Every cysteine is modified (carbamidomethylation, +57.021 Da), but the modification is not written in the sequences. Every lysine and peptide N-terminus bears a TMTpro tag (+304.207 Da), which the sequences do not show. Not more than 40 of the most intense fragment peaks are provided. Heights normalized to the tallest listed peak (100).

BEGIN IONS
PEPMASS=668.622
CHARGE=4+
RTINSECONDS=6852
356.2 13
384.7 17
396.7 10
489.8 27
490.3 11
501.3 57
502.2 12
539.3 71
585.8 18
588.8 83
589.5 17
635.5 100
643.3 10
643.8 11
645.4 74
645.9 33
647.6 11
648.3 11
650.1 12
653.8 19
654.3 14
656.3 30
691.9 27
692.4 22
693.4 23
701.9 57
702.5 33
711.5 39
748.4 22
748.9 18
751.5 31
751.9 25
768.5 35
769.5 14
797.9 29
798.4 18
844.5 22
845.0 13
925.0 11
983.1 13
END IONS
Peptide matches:
1. GLSMVDAVVLLVDASEGPLPQTR | 90%
Modified residues: only the fixed ones; Elemental formula: C111[13C]7H200N28[15N]2O37S; Calculated mass: 2670.4587 Da; Intensity explained: 46%; Bond coverage: 9 of 22; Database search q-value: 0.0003; Source protein: Large ribosomal subunit assembly factor BipA (bipA, A0A291QF95); Order taken from the database: G1-V8, D13-A14, S15-E16, P18-L19, P20-R23
Fragment assignments: 501.3 y4; 711.5 y6; 356.2 y6++; 768.5 y7; 384.7 y7++; 585.8 y11++; 635.5 y12++; 691.9 y13++; 748.4 y14++; 797.9 y15++; 701.9 b11++; 751.5 b12++; 844.5 b14++; 693.4 b4 or y6-H2O; 502.2 y4 M+1; 769.5 y7 M+1

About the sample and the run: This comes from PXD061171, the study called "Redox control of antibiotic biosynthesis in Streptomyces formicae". Organism: Streptomyces formicae. Sample conditions: material: whole-cell biomass; medium: SFM agar; time: 5 days growth. The protease used was trypsin. Spectra were recorded on Orbitrap Eclipse using CID fragmentation. Expect fragment mass errors of up to 0.5 m/z.